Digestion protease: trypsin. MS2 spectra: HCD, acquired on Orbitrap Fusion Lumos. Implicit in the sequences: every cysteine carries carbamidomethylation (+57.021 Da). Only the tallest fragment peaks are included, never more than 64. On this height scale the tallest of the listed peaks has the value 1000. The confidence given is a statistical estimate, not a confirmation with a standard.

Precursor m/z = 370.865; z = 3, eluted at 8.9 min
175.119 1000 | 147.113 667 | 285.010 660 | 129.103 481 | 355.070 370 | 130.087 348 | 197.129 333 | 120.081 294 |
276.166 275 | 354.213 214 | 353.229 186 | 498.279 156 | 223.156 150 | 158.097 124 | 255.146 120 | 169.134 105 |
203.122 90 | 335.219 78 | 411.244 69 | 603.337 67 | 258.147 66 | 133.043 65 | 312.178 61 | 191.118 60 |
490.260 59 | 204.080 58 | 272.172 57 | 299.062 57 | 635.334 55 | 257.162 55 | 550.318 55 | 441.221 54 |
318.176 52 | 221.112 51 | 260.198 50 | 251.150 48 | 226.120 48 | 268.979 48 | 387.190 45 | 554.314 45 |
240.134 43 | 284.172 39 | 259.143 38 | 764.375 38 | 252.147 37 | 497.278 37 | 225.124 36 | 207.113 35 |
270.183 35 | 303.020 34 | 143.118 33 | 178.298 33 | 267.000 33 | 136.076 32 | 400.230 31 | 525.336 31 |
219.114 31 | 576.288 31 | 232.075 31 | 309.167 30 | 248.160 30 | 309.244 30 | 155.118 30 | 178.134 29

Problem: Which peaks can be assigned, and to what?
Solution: 175.12 y1, 312.18 y2, 411.24 y3, 498.28 y4, 635.33 y5, 318.18 y5^2, 764.38 y6, 309.17 y5-H2O^2, 120.08 imm F

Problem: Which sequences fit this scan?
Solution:
  KAFEHSVHR (0.99)